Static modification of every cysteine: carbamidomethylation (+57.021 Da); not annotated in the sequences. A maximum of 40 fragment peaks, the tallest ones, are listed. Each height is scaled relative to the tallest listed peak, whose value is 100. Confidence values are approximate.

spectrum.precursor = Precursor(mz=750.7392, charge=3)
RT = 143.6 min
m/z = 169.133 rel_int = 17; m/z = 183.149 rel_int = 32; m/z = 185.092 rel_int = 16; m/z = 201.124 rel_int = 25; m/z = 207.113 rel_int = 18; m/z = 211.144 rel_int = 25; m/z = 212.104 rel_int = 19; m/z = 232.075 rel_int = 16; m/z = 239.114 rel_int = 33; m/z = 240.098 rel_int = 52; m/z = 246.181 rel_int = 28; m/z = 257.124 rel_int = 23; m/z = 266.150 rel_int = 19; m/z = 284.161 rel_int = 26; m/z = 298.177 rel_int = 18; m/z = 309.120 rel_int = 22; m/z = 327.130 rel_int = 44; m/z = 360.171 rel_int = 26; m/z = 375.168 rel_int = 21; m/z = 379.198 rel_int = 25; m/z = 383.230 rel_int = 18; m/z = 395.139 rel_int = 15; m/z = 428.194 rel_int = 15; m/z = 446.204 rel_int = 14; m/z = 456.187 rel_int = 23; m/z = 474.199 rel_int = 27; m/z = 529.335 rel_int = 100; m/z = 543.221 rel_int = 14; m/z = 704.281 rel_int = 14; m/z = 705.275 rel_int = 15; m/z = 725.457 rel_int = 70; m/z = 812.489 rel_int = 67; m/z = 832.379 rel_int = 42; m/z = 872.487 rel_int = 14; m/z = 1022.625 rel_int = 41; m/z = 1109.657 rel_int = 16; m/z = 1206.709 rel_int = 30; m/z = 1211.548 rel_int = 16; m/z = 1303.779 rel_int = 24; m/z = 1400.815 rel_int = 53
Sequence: QQSFCAKPPPSPLSPVPSVVK
How sure: confident, 99%
PTMs: only the fixed ones
Elemental formula: C102H164N26O29S
Intensity explained: 81%
Bonds covered: 9 of 20
Protein's organism: Homo sapiens
Measured neutral mass: 2249.196 Da
Order taken from the database: S3-K7, P12-L13, P15-V16, P17-V19, V20-K21
Marked peaks:
mz,ion
246.181,y2
529.335,y5
725.457,y7
812.489,y8
1022.625,y10
1109.657,y11
1206.709,y12
1400.815,y14
257.124,b2
239.114,b2-H2O
240.098,b2-NH3
327.130,b3-NH3
474.199,b4-NH3
704.281,b6-H2O
832.379,b7-H2O
1211.548,b11-NH3
183.149,int. PL-CO
185.092,int. PS
201.124,int. LS
211.144,int. PL
232.075,int. CA
266.150,int. SPV-H2O
284.161,int. SPV
298.177,int. SPL
360.171,int. CAK
379.198,int. PPPS
383.230,int. VPSV
395.139,int. SFC

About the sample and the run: The biological source of the sample is Homo sapiens. Recorded for this sample: material: cell line; strain: HEYA8. The protein sample was treated with trypsin for digestion. The peptide ions were fragmented by HCD.